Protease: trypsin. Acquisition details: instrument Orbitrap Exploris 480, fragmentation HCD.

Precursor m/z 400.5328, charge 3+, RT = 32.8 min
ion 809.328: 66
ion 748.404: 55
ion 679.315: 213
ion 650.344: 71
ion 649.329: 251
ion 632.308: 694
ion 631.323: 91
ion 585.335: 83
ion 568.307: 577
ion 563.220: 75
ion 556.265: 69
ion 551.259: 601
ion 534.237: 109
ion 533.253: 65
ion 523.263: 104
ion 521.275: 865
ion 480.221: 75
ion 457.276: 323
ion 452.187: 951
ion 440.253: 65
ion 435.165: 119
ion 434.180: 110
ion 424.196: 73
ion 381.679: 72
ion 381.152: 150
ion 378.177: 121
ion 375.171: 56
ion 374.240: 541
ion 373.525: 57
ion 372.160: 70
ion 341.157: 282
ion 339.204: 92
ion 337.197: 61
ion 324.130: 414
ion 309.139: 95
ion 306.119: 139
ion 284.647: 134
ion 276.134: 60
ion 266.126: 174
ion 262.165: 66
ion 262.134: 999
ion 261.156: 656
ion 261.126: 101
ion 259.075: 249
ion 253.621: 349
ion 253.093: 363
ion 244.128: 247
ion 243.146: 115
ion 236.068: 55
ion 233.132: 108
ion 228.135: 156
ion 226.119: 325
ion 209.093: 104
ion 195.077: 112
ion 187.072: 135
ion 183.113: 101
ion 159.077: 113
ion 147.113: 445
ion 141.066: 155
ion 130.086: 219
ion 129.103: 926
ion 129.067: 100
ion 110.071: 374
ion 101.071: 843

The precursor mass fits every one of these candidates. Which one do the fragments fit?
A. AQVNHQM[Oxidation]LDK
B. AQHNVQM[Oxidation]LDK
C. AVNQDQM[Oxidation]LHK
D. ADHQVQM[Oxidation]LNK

Option: D; peptide: ADHQVQM[Oxidation]LNK. Matching b and y ions: 1 for A, 1 for B, 1 for C and 12 for D.

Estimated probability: 99%
Peak identities: immonium Q (101.071) | immonium H (110.071) | y1-18 (129.103) | y1-17 (130.086) | y1 (147.113) | a2 (159.077) | b2 (187.072) | int QV (228.135) | int M[Oxidation]L-28 (233.132) | y2-18 (243.146) | y2-17 (244.128) | int DH (253.093) | int M[Oxidation]L (261.126) | y2 (261.156) | int HQ (266.126) | b5^2+ (276.134) | b3-18 (306.119) | b3 (324.130) | y3 (374.240) | int VQM[Oxidation] (375.171) | int DHQ (381.152) | a4 (424.196) | b4-18 (434.180) | b4-17 (435.165) | b4 (452.187) | y4-64 (457.276) | int DHQV (480.221) | y4 (521.275) | a5 (523.263) | b5-18 (533.253) | b5-17 (534.237) | b5 (551.259) | y9-17^2+ (556.265) | y5-64 (585.335) | y5-17 (632.308) | y5 (649.329) | b6 (679.315) | y6 (748.404) | b7-17 (809.328)